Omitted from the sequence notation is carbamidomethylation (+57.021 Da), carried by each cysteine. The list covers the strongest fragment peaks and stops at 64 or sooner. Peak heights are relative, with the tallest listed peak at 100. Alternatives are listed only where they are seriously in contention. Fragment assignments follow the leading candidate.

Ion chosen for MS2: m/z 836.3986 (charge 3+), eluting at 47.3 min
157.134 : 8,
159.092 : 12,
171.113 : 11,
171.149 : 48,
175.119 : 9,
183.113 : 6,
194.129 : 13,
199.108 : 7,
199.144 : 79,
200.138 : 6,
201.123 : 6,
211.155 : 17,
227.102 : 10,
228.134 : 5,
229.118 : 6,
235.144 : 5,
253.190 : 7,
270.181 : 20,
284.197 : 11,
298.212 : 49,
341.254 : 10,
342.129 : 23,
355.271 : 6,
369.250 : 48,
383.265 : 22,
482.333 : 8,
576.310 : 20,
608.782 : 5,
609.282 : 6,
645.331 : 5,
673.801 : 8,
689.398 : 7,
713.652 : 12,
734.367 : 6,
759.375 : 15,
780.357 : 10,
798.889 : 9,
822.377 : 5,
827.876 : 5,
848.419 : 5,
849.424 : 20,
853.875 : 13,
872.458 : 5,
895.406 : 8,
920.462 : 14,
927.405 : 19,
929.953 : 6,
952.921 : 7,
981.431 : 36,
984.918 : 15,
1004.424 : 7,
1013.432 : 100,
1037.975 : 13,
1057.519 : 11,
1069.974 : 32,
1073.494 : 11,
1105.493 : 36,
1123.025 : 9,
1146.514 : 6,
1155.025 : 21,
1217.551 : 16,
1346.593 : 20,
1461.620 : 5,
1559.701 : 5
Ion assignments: 175.119 [y1 +R], 576.310 [y6], 689.398 [y7 +I], 849.424 [y8 +C], 920.462 [y9 +A], 1057.519 [y10 +H], 1217.551 [y11 +C], 609.282 [y11++], 1346.593 [y12 +E], 673.801 [y12++], 1559.701 [y14 +NV], 780.357 [y14++], 853.875 [y15++ +M[+15.9949]], 927.405 [y16++ +F], 984.918 [y17++ +D], 1013.432 [y18++ +G], 1069.974 [y19++ +I], 1105.493 [y20++ +A], 1155.025 [y21++ +V], 199.144 [b2 +VV], 298.212 [b3 +V], 369.250 [b4 +A], 482.333 [b5 +I], 895.406 [y16-CH4SO++], 952.921 [y17-CH4SO++], 981.431 [y18-CH4SO++], 1004.424 [y18-H2O++], 1037.975 [y19-CH4SO++], 1073.494 [y20-CH4SO++], 1123.025 [y21-CH4SO++], 1146.514 [y21-NH3++], 171.149 [a2], 341.254 [a4], 171.113 [VA internal], 201.123 [VE-CO internal], 228.134 [IGG internal], 229.118 [VE internal], 270.181 [VVA internal], 284.197 [VAI internal], 383.265 [VVAI internal]
Leading candidate: VVVAIGDFM[+15.9949]NVECHACIGGTSVR
Estimated confidence: very strong
Other candidates: nothing close
Share of listed intensity explained: 80% | Cleavages seen: 16 of 22 | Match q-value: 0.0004 | Measured neutral mass: 2506.174 Da

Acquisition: Conditions of this sample: organism: Botrytis cinerea; strain: B05.10; material: mycelium; genotype: wild type; medium: YEPD; extract: anti-lactyllysine enriched tryptic peptides. Peptides were generated by digestion with trypsin. Instrument = Q Exactive HF; fragmentation = HCD.